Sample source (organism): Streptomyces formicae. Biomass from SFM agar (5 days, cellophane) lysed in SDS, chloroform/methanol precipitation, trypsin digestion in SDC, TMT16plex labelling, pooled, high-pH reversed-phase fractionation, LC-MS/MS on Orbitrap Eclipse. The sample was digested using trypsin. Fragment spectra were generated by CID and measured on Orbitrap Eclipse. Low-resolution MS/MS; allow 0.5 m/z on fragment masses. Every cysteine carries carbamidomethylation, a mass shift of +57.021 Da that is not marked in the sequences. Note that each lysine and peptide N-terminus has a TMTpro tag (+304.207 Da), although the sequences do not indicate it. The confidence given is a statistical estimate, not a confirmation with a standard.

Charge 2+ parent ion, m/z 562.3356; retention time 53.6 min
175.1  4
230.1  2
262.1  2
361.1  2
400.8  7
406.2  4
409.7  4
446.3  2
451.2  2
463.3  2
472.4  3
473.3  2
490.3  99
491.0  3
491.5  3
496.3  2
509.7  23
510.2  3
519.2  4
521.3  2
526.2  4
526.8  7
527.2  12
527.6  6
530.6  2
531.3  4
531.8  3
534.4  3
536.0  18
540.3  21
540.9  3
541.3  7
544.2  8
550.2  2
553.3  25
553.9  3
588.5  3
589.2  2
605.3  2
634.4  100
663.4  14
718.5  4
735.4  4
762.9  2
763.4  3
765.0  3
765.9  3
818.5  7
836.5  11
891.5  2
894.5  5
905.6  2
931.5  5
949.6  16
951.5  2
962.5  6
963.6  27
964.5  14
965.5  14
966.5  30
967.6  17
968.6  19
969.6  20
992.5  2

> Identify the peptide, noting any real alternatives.
TLDTTIR (very strong)

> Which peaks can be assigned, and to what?
ion	m/z
y1+	175.1
b1+	406.2
y4-H2O+	472.4
y4+	490.3
b2+	519.2
p-H2O++	553.3
y5+	605.3
b3+	634.4
y6+	718.5
b4+	735.4
b5-H2O+	818.5
b5+	836.5
b6-H2O+	931.5
b6+	949.6

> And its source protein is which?
Large ribosomal subunit protein uL18 (rplR, A0A291QDP9), residues 65 to 71.

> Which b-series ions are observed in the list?
b1, b2, b3, b4, b5 and b6.

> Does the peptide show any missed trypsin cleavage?
It has none.